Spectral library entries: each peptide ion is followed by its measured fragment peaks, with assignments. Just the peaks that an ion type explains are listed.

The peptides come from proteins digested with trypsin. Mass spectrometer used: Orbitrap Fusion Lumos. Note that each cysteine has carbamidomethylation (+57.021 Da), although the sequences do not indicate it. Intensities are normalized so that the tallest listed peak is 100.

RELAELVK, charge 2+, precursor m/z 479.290
102.054	2	E immonium
129.102	22	y1-H2O
129.113	1	a1
130.086	24	y1-NH3
130.104	1	y1-H2O isotope
147.113	43	y1
185.163	2	internal-LV-CO
213.160	1	internal-LV
228.170	2	y2-H2O
246.181	14	y2
286.149	2	b2
300.160	1	b5^2
359.264	4	y3
399.233	2	b3
571.316	6	a5
582.289	4	b5-NH3
599.313	92	b5
684.403	25	a6
694.382	2	b6-H2O
695.372	5	b6-NH3
712.397	89	b6
783.472	44	a7
811.465	36	b7
957.572	100	prec
Certainty: very high, 99%

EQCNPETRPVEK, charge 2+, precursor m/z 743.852
102.055	4	a1
129.101	3	y1-H2O
130.085	2	y1-NH3
133.043	12	C(cam) immonium
147.112	4	y1
212.102	3	internal-NP
227.101	2	internal-PE
240.097	21	b2-H2O
241.081	2	b2-NH3
247.086	2	internal-CN-CO
258.107	12	b2
258.144	5	y2-H2O
275.080	11	internal-CN
276.155	5	y2
326.170	2	internal-PVE
372.132	2	internal-CNP
400.128	10	b3-H2O
418.139	6	b3
472.277	8	y4
484.251	3	internal-PETR
514.171	2	b4-H2O
628.376	5	y5
670.325	2	y11-H2O^2
729.422	19	y6
858.464	7	y7
937.505	4	y8-H2O
938.491	4	y8-NH3
955.517	100	y8
1052.536	7	y9-NH3
1069.560	27	y9
1229.591	36	y10
1340.583	5	b11
1340.629	6	y11-NH3
1486.690	33	prec
Certainty: very high, 99%